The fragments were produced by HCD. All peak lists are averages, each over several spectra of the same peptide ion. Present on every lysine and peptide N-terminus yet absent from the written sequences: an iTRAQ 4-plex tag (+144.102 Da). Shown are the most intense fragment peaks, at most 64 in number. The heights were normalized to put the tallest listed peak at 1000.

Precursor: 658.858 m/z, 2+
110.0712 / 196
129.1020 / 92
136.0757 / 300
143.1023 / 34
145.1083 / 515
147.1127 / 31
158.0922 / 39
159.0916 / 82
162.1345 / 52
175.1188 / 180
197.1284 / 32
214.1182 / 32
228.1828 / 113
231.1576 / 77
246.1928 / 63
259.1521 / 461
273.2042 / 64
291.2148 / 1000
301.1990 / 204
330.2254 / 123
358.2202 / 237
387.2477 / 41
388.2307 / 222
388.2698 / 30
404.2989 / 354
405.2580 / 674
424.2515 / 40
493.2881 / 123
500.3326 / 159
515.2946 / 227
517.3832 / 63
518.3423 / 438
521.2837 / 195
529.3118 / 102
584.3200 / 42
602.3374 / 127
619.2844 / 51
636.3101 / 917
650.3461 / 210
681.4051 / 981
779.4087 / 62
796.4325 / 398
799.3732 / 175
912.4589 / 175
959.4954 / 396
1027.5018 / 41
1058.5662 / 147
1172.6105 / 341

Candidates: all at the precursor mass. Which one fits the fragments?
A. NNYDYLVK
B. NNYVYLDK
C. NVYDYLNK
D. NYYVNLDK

Candidate C, NVYDYLNK.

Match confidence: 0.99
Peaks accounted for: 291.2148: y1; 681.4051: y4; 636.3101: b4; 405.2580: y2; 145.1083: intact tag; 259.1521: b1; 518.3423: y3; 796.4325: y5; 959.4954: y6; 136.0757: Y immonium; 358.2202: b2; 388.2307: y2-NH3; 650.3461: prec-NH3++; 521.2837: b3; 912.4589: b6; 799.3732: b5; 500.3326: y3-H2O; 1058.5662: y7; 493.2881: a3; 330.2254: a2; 231.1576: a1; 273.2042: y1-H2O; 779.4087: y5-NH3; 619.2844: b4-NH3; 387.2477: y2-H2O